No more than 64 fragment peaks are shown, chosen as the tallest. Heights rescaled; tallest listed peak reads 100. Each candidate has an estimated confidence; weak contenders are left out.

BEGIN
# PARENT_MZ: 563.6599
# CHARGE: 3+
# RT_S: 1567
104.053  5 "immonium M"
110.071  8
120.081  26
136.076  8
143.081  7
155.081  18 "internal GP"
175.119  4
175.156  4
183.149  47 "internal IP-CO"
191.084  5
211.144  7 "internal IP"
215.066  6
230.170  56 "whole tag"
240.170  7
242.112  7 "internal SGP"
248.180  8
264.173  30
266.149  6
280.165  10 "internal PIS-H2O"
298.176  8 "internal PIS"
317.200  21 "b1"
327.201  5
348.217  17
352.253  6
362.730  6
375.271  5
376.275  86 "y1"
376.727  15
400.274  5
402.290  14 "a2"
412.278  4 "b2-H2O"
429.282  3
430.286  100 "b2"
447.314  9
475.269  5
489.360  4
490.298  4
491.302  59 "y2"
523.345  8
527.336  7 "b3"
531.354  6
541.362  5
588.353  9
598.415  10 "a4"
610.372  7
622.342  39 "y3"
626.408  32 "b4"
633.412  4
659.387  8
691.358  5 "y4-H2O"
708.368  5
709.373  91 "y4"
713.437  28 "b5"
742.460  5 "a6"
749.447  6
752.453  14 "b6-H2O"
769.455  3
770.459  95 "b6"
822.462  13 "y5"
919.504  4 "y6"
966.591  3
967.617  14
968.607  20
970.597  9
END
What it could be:
1. (tmt)-SIPVSGPISMDK(tmt): 0.99
Modified residues: a TMT 6/10/11-plex tag on the N-terminus and a TMT 6/10/11-plex tag on K12
Theoretical neutral mass: 1687.9584 Da
Mass error: -0.3 ppm
Share of listed intensity explained: 72%
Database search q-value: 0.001
Protein match: RNA helicase aquarius (AQR, A0A8V0XHD1)
Position in protein: 288-299
Protein's organism: Gallus gallus
Order not fixed by the main ion series: none

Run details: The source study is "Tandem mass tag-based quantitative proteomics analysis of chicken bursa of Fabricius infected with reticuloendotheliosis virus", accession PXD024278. Species sampled: Gallus gallus. Sample conditions: strain: specific-pathogen-free chicken; material: bursa of Fabricius; fraction: 8. Digestion: trypsin. Mass spectrometer: Q Exactive Plus. Fragmentation method: HCD.